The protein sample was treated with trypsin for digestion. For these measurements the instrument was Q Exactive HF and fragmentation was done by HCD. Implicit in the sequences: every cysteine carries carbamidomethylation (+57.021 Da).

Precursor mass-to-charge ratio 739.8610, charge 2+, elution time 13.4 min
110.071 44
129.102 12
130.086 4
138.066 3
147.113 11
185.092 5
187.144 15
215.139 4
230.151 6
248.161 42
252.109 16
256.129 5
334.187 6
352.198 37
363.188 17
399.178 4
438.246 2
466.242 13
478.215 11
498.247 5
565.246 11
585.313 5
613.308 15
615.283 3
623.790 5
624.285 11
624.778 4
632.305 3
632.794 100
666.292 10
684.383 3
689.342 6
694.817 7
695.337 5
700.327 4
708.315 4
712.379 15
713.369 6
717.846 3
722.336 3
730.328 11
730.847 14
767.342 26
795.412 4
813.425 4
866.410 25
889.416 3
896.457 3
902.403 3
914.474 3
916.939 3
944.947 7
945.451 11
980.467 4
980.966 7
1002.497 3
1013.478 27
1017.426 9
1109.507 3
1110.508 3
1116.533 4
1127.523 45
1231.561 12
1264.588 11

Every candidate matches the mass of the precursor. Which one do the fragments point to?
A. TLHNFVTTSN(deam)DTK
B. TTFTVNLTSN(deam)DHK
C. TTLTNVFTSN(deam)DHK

A

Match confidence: 0.99
Peak labels:
| m/z | ion |
|---|---|
| 632.794 | y11 2+ |
| 1127.523 | y10 |
| 110.071 | imm H |
| 248.161 | y2 |
| 352.198 | b3 |
| 1013.478 | y9 |
| 767.342 | y7 |
| 866.410 | y8 |
| 363.188 | y3 |
| 252.109 | int. HN |
| 613.308 | b5 |
| 187.144 | a2 |
| 712.379 | b6 |
| 730.847 | precursor-H2O 2+ |
| 466.242 | b4 |
| 1231.561 | b11 |
| 129.102 | y1-H2O |
| 147.113 | y1 |
| 624.285 | y11-NH3 2+ |
| 478.215 | y4 |
| 1264.588 | y11 |
| 565.246 | y5 |
| 666.292 | y6 |
| 334.187 | b3-H2O |
| 689.342 | y12 2+ |
| 230.151 | y2-H2O |
| 623.790 | y11-H2O 2+ |
| 498.247 | int. HNFV |
| 585.313 | a5 |
| 130.086 | y1-NH3 |
| 399.178 | int. HNF |
| 215.139 | b2 |
| 1116.533 | b10 |
| 795.412 | b7-H2O |
| 813.425 | b7 |
| 1110.508 | y10-H2O iso1 |
| 896.457 | b8-H2O |
| 1109.507 | y10-H2O |
| 684.383 | a6 |
| 914.474 | b8 |
| 438.246 | a4 |